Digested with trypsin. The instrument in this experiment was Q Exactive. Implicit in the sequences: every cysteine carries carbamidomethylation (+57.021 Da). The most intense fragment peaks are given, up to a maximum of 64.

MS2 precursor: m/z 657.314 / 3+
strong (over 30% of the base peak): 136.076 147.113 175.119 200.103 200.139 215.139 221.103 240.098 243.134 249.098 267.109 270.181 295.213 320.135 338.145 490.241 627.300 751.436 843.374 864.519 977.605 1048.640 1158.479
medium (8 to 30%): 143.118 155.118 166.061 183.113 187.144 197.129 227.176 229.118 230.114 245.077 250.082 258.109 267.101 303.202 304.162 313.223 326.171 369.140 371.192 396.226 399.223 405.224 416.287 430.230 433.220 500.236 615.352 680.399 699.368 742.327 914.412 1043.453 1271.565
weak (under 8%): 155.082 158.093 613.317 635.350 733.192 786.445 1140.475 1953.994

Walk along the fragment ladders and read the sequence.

Precursor m/z 657.314, charge 3+, neutral mass 1968.920 Da.

With water plus a proton (19.018) as the starting point, the y ladder from the C-terminus reads:
y1 175.119: +156.101 = R
y2 304.162: +129.043 = E
y3 490.241: +186.079 = W
y4 627.300: +137.059 = H
y5 742.327: +115.027 = D
y6 843.374: +101.047 = T
y7 914.412: +71.038 = A
y8 1043.453: +129.041 = E
y9 1158.479: +115.026 = D
y10 1271.565: +113.086 = L/I
Last y ion to MH+: 698.36 = unidentified residues

With a proton (1.007) as the starting point, the b ladder from the N-terminus reads:
b2 200.139: +199.132 = a gap consistent with A + K
b3 313.223: +113.084 = L/I
b? 699.368: +386.145 = unidentified residues

From these steps alone: [gap 199.132]L[gap 386.145]LDEATDHWER. Read L as L or I.

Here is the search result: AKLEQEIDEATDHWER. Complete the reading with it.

199.132 Da is AK, whose residues add up to 199.132.
386.145 Da is EQE, whose residues add up to 386.144.
Peptide mass: 1968.918 Da (calculated).

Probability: 0.99
Peak assignments:
mz,ion
158.093,y1-NH3
175.119,y1
183.113,b2-NH3
200.139,b2
295.213,b3-H2O
304.162,y2
313.223,b3
371.192,int LEQ
490.241,y3
500.236,int LEQE
627.300,y4
699.368,b6
742.327,y5
843.374,y6
914.412,y7
1043.453,y8
1140.475,y9-H2O
1158.479,y9
1271.565,y10